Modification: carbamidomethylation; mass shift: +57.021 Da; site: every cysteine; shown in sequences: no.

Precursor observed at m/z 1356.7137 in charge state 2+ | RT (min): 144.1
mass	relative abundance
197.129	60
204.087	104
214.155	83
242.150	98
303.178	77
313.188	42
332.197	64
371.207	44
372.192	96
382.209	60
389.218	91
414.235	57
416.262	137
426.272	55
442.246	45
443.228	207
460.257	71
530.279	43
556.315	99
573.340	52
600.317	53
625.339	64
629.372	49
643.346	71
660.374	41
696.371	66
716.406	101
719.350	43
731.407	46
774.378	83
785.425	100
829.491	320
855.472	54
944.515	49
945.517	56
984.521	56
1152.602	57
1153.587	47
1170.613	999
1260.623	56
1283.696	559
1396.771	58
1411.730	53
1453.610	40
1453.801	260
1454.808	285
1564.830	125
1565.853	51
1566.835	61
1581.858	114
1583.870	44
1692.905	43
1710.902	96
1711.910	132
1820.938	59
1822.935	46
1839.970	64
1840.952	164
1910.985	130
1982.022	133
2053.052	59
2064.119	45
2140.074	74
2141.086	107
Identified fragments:
* 303.18 = y2
* 416.26 = y3
* 629.37 = y5
* 716.41 = y6
* 829.49 = y7
* 944.52 = y8
* 1170.61 = y10
* 1283.70 = y11
* 1396.77 = y12
* 1453.80 = y13
* 1581.86 = y14
* 1710.90 = y15
* 1910.99 = y17
* 1982.02 = y18
* 2053.05 = y19
* 2140.07 = y20
* 242.15 = b2
* 389.22 = b3
* 460.26 = b4
* 573.34 = b5
* 660.37 = b6
* 731.41 = b7
* 1152.60 = y10-H2O
* 1153.59 = y10-NH3
* 1564.83 = y14-NH3
* 1692.91 = y15-H2O
* 1822.94 = y16-NH3
* 371.21 = b3-H2O
* 372.19 = b3-NH3
* 442.25 = b4-H2O
* 443.23 = b4-NH3
* 556.32 = b5-NH3
* 643.35 = b6-NH3
* 785.43 = b8-NH3
* 855.47 = b9-H2O
* 984.52 = b10-H2O
* 1411.73 = b14-H2O
* 214.16 = a2
* 332.20 = int. LFA
* 414.24 = int. LSNV
* 945.52 = y8 iso1
* 1454.81 = y13 iso1
* 1711.91 = y15 iso1
* 2141.09 = y20 iso1
Proposed sequence: QLFALSAAAEEQGILPEDLSNVIQR
Match probability: 99%
Theoretical neutral mass: 2711.4130 Da; Error: -0.1 ppm; Explained intensity: 82%; Organism: Dicentrarchus labrax; Observed mass: 2711.413 Da; Order not shown by the fragments: Q1-L2, A9-E10, P16-E17, N21-V22, Q24-R25

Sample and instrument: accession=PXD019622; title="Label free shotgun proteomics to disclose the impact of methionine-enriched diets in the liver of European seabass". The origin of the sample is Dicentrarchus labrax. European seabass juveniles were fed plant-based diets with four dietary methionine levels (0.77%, 1%, 1.36% and 1.66% w/w; 1% is the reference diet) for 85 days in triplicate tanks. Liver proteomes of three fish per tank (nine per diet) were compared by label-free shotgun proteomics to assess the hepatic response to methionine supplementation. Experimental condition: material: liver; time: 85 days of feeding. Digestion: trypsin. Instrument = Q Exactive.